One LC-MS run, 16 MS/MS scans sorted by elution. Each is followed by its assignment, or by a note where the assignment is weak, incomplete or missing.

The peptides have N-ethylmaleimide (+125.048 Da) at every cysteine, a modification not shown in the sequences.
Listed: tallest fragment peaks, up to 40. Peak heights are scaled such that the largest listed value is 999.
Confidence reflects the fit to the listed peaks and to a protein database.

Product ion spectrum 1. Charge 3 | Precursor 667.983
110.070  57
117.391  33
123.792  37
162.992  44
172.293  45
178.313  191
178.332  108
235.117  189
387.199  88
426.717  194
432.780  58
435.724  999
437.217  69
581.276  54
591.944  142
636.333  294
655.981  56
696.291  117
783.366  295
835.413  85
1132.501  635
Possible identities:
1. LDAHPHASTSDPHSSISSR [0.60]
Identified fragments: 636.333 (y6); 387.199 (y7(2+)); 435.724 (y8(2+)); 783.366 (y15(2+)); 591.944 (y17(3+)); 437.217 (b4); 1132.501 (b11); 426.717 (y8-18(2+)); 235.117 (internal HP); 110.070 (Imm-H)

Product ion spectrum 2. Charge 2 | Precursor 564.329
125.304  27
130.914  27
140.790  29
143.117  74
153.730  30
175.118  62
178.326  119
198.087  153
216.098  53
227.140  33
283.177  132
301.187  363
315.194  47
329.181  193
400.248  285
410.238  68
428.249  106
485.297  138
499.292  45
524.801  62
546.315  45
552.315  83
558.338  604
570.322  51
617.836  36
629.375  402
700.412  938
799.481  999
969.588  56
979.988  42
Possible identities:
1. GTGIVAAPASKR [0.99]
Order taken from the database: G1-T2, P8-K11
Identified fragments: 175.118 (y1); 558.338 (y5); 629.375 (y6); 315.194 (y6(2+)); 700.412 (y7); 799.481 (y8); 400.248 (y8(2+)); 969.588 (y10); 485.297 (y10(2+)); 216.098 (b3); 329.181 (b4); 428.249 (b5); 499.292 (b6); 570.322 (b7); 198.087 (b3-18); 410.238 (b5-18); 552.315 (b7-18); 301.187 (a4)

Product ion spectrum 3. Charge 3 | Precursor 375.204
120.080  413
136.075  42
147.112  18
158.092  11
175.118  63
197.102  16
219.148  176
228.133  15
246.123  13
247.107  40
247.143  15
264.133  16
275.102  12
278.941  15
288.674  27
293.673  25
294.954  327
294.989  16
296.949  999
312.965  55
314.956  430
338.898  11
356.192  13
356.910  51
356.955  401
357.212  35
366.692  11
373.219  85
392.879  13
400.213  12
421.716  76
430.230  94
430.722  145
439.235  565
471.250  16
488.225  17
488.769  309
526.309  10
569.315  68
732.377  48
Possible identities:
1. FVQYGRPTR [0.99]
Order taken from the database: Q3-Y4, G5-R6, P7-T8
Identified fragments: 175.118 (y1); 373.219 (y3); 293.673 (y5(2+)); 439.235 (y7(2+)); 488.769 (y8(2+)); 247.143 (b2); 158.092 (y1-17); 356.192 (y3-17); 569.315 (y5-17); 732.377 (y6-17); 366.692 (y6-17(2+)); 430.230 (y7-18(2+)); 430.722 (y7-17(2+)); 219.148 (a2); 228.133 (internal VQ); 120.080 (Imm-F); 136.075 (Imm-Y)

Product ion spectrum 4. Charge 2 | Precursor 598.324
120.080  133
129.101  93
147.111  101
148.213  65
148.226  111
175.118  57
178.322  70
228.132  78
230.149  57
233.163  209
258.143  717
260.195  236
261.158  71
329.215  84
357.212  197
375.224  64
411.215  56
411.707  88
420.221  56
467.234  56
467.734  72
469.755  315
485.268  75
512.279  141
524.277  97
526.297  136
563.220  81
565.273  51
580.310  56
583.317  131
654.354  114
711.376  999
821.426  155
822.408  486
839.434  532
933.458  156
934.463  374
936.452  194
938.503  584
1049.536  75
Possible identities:
1. SGIVQGAAHDLK [0.99]
Order taken from the database: S1-G2
Identified fragments: 147.111 (y1); 260.195 (y2); 375.224 (y3); 512.279 (y4); 583.317 (y5); 654.354 (y6); 711.376 (y7); 839.434 (y8); 420.221 (y8(2+)); 938.503 (y9); 469.755 (y9(2+)); 526.297 (y10(2+)); 258.143 (b3); 357.212 (b4); 485.268 (b5); 821.426 (b9); 411.215 (b9(2+)); 936.452 (b10); 1049.536 (b11); 129.101 (y1-18); 822.408 (y8-17); 411.707 (y8-17(2+)); 524.277 (b6-18); 230.149 (a3); 329.215 (a4); 228.132 (internal VQ)

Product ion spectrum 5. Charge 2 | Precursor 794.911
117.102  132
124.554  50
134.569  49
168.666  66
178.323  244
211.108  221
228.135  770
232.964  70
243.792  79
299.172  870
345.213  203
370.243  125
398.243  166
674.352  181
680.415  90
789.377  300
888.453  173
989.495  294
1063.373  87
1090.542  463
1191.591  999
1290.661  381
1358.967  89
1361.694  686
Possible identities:
1. VQAVTTTVDANGSPTK [0.99]
Order taken from the database: V1-Q2, A10-S13, P14-K16
Identified fragments: 345.213 (y3); 674.352 (y7); 789.377 (y8); 888.453 (y9); 989.495 (y10); 1090.542 (y11); 1191.591 (y12); 1290.661 (y13); 1361.694 (y14); 228.135 (b2); 299.172 (b3); 398.243 (b4); 211.108 (b2-17)

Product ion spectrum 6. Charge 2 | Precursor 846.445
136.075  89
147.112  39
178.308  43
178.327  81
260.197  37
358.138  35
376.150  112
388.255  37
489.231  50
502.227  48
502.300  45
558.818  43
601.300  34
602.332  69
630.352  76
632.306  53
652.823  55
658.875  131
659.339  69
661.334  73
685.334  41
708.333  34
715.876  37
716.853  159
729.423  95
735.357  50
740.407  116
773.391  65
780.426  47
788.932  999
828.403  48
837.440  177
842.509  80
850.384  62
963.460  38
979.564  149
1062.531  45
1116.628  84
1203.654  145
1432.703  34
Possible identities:
1. DPYLSHHIVQNQLK [0.99]
Order taken from the database: none
Identified fragments: 147.112 (y1); 260.197 (y2); 388.255 (y3); 502.300 (y4); 630.352 (y5); 729.423 (y6); 842.509 (y7); 979.564 (y8); 1116.628 (y9); 558.818 (y9(2+)); 1203.654 (y10); 602.332 (y10(2+)); 658.875 (y11(2+)); 740.407 (y12(2+)); 788.932 (y13(2+)); 376.150 (b3); 489.231 (b4); 850.384 (b7); 963.460 (b8); 1062.531 (b9); 652.823 (b11(2+)); 1432.703 (b12); 716.853 (b12(2+)); 773.391 (b13(2+)); 780.426 (y13-17(2+)); 358.138 (b3-18); 708.333 (b12-17(2+)); 837.440 (parent-18(2+)); 735.357 (internal PYLSHH); 136.075 (Imm-Y)

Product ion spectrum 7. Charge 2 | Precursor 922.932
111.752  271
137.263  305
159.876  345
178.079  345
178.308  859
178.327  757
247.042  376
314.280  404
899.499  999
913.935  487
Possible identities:
1. EMAFQSHDPQTGEVIR [0.60]
Identified fragments: 899.499 (y8); 913.935 (parent-18(2+))

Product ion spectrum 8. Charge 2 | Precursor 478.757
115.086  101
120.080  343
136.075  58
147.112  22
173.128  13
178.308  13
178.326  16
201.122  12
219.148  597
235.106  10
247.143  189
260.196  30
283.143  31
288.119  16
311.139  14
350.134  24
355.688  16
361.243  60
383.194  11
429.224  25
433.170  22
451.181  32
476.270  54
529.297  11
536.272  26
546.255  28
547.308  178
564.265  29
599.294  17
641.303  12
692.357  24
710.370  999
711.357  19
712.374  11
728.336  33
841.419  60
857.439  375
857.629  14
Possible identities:
1. VFYADTLK [0.99]
Order taken from the database: none
Identified fragments: 147.112 (y1); 260.196 (y2); 361.243 (y3); 476.270 (y4); 547.308 (y5); 710.370 (y6); 355.688 (y6(2+)); 857.439 (y7); 429.224 (y7(2+)); 247.143 (b2); 529.297 (y5-18); 692.357 (y6-18); 219.148 (a2); 235.106 (internal YA); 283.143 (internal FY-28); 288.119 (internal ADT); 311.139 (internal FY); 350.134 (internal YAD); 451.181 (internal YADT); 120.080 (Imm-F); 136.075 (Imm-Y)

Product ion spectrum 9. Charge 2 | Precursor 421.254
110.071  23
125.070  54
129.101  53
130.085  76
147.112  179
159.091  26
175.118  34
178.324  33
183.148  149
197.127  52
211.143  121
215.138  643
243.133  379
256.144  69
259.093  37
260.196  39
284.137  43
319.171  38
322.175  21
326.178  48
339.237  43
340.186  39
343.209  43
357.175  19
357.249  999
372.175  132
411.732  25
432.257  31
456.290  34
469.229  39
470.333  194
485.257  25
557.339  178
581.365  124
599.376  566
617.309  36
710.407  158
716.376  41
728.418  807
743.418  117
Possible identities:
1. LEEIPIK [0.99]
Order taken from the database: none
Identified fragments: 147.112 (y1); 260.196 (y2); 357.249 (y3); 470.333 (y4); 599.376 (y5); 728.418 (y6); 243.133 (b2); 372.175 (b3); 485.257 (b4); 129.101 (y1-18); 130.085 (y1-17); 339.237 (y3-18); 581.365 (y5-18); 710.407 (y6-18); 215.138 (a2); 183.148 (internal IP-28); 211.143 (internal IP); 259.093 (internal EE); 322.175 (internal EIP-18); 340.186 (internal EIP); 469.229 (internal EEIP)

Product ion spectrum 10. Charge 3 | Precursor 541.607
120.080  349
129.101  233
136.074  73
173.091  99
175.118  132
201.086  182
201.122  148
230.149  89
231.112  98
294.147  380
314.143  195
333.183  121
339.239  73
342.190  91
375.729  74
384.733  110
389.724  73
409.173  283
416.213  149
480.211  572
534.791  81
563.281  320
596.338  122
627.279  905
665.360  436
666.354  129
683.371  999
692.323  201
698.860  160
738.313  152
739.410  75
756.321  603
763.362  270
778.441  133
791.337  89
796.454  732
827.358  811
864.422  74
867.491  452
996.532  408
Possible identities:
1. KPIEQSLAEFADM(ox)K [0.99]
Order taken from the database: K1-I3, E4-Q5, M13-K14
Identified fragments: 294.147 (y2); 409.173 (y3); 480.211 (y4); 627.279 (y5); 314.143 (y5(2+)); 756.321 (y6); 827.358 (y7); 339.239 (b3); 596.338 (b5); 683.371 (b6); 342.190 (b6(2+)); 796.454 (b7); 867.491 (b8); 996.532 (b9); 129.101 (y1-18); 230.149 (y2-64); 416.213 (y4-64); 563.281 (y5-64); 692.323 (y6-64); 738.313 (y6-18); 763.362 (y7-64); 665.360 (b6-18); 333.183 (b6-18(2+)); 778.441 (b7-18); 389.724 (b7-18(2+)); 173.091 (internal AE-28); 201.086 (internal AE); 201.122 (internal SL); 120.080 (Imm-F)

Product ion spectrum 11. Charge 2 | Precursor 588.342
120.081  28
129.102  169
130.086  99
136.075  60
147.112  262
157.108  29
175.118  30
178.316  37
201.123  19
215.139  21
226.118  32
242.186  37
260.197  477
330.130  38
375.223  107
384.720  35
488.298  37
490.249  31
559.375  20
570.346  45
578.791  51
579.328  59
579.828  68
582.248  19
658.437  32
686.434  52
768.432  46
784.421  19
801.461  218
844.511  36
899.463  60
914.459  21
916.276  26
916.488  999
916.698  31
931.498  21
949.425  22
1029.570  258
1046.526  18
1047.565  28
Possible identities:
1. RFALVVDDLK [0.98]
Order taken from the database: R1-L4
Identified fragments: 147.112 (y1); 260.197 (y2); 375.223 (y3); 490.249 (y4); 488.298 (b4); 686.434 (b6); 801.461 (b7); 916.488 (b8); 1029.570 (b9); 129.102 (y1-18); 130.086 (y1-17); 242.186 (y2-18); 570.346 (b5-17); 899.463 (b8-17); 658.437 (a6); 579.828 (parent-17(2+)); 330.130 (internal VDD); 120.081 (Imm-F)

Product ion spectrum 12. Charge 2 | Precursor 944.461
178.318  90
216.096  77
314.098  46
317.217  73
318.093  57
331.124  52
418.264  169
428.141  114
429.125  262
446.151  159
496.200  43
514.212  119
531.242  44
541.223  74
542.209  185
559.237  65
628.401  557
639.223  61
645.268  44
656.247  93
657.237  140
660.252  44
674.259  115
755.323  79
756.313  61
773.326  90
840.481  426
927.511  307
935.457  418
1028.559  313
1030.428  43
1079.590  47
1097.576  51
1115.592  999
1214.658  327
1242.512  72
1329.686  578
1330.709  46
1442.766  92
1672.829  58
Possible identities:
1. QSDDIDVSTSPDPITGLK [0.99]
Order taken from the database: Q1-S2, P11-D12, P13-I14, G16-K18
Identified fragments: 317.217 (y3); 418.264 (y4); 628.401 (y6); 840.481 (y8); 927.511 (y9); 1028.559 (y10); 1115.592 (y11); 1214.658 (y12); 1329.686 (y13); 1442.766 (y14); 1672.829 (y16); 216.096 (b2); 331.124 (b3); 446.151 (b4); 559.237 (b5); 674.259 (b6); 773.326 (b7); 1097.576 (y11-18); 314.098 (b3-17); 428.141 (b4-18); 429.125 (b4-17); 541.223 (b5-18); 542.209 (b5-17); 656.247 (b6-18); 657.237 (b6-17); 755.323 (b7-18); 1030.428 (b10-18); 1242.512 (b12-18); 531.242 (a5); 935.457 (parent-18(2+)); 318.093 (internal SDD)

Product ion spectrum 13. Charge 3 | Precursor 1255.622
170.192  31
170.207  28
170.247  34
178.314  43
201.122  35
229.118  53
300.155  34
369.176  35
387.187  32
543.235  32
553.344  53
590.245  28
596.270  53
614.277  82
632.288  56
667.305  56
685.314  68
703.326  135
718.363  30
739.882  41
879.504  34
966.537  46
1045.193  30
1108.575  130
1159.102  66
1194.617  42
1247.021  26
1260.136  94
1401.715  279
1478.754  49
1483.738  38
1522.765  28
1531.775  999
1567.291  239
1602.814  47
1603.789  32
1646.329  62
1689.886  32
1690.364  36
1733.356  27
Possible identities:
1. DLASSSAAPYPSVMATPARPSSAAPATNESPASAPPLAR [0.90]
Order taken from the database: D1-L2, P9-Y10, P11-V13, P17-A24, P25-E29, P31-A34, P35-R39
Identified fragments: 553.344 (y5); 879.504 (y9); 966.537 (y10); 1478.754 (y15); 739.882 (y15(2+)); 1108.575 (y23(2+)); 1159.102 (y24(2+)); 1194.617 (y25(2+)); 1260.136 (y26(2+)); 1401.715 (y29(2+)); 1531.775 (y31(2+)); 1567.291 (y32(2+)); 1602.814 (y33(2+)); 1646.329 (y34(2+)); 1733.356 (y36(2+)); 229.118 (b2); 300.155 (b3); 387.187 (b4); 632.288 (b7); 703.326 (b8); 1522.765 (y31-18(2+)); 369.176 (b4-18); 614.277 (b7-18); 685.314 (b8-18); 201.122 (a2)

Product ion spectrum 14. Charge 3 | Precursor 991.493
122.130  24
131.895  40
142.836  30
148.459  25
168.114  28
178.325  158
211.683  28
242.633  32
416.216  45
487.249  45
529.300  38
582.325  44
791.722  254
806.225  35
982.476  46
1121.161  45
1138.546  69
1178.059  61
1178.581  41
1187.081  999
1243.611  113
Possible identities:
1. LASGSALPPTSYDTGIPSLAAGEAGANGDRR [0.60]
Identified fragments: 1138.546 (y23(2+)); 1187.081 (y24(2+)); 1243.611 (y25(2+)); 416.216 (b5); 487.249 (b6); 1178.059 (y24-18(2+)); 582.325 (b7-18)

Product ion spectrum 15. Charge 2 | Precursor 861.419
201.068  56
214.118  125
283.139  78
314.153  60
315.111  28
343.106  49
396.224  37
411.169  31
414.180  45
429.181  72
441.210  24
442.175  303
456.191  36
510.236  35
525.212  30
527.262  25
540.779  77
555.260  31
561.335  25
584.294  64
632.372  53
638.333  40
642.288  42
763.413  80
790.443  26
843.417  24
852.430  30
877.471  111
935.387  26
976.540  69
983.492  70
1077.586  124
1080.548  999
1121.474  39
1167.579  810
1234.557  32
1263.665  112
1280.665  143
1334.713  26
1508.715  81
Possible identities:
1. VNCISPGYMATALTR [0.99]
Order taken from the database: V1-N2, G7-Y8, T11-R15
Identified fragments: 561.335 (y5); 632.372 (y6); 763.413 (y7); 983.492 (y9); 1080.548 (y10); 540.779 (y10(2+)); 1167.579 (y11); 584.294 (y11(2+)); 1280.665 (y12); 1508.715 (y13); 214.118 (b2); 442.175 (b3); 555.260 (b4); 642.288 (b5); 414.180 (a3); 527.262 (a4); 315.111 (internal NC-28); 343.106 (internal NC); 411.169 (internal CIS-18); 429.181 (internal CIS); 456.191 (internal NCI)
Likely also present: TTAGGAWTVSTTAAATVR (2+, m/z 861.44): 790.443 (y8); 877.471 (y9); 976.540 (y10); 1077.586 (y11); 1263.665 (y12)

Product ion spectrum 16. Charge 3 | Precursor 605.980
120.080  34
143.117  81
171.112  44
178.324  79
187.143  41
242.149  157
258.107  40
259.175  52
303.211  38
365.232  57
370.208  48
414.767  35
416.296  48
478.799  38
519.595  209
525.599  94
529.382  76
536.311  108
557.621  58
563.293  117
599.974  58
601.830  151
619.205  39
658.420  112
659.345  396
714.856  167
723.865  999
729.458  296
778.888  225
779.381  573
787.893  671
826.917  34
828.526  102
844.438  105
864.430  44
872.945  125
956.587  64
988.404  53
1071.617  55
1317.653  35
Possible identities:
1. AGLQEDMDQVAELLRK [0.99]
Order taken from the database: R15-K16
Identified fragments: 303.211 (y2); 416.296 (y3); 529.382 (y4); 658.420 (y5); 729.458 (y6); 365.232 (y6(2+)); 828.526 (y7); 414.767 (y7(2+)); 956.587 (y8); 478.799 (y8(2+)); 1071.617 (y9); 536.311 (y9(2+)); 601.830 (y10(2+)); 659.345 (y11(2+)); 723.865 (y12(2+)); 787.893 (y13(2+)); 525.599 (y13(3+)); 844.438 (y14(2+)); 563.293 (y14(3+)); 872.945 (y15(2+)); 242.149 (b3); 370.208 (b4); 988.404 (b9); 714.856 (y12-18(2+)); 778.888 (y13-18(2+)); 779.381 (y13-17(2+)); 864.430 (y15-17(2+)); 599.974 (parent-18(3+)); 143.117 (internal GL-28); 171.112 (internal GL); 258.107 (internal QE)

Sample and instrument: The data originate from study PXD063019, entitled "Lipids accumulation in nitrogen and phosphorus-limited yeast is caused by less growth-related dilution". The study covers Yarrowia lipolytica and Rhodotorula toruloides. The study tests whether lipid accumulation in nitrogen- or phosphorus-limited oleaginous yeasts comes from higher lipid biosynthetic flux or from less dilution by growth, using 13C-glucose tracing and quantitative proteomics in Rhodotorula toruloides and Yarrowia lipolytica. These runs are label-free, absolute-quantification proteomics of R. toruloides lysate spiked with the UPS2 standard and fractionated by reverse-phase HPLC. Sample conditions: strain: IFO0880; material: cells; method: label-free data-dependent acquisition, Orbitrap Fusion Lumos. The peptides come from proteins digested with trypsin. Ion dissociation was performed by HCD.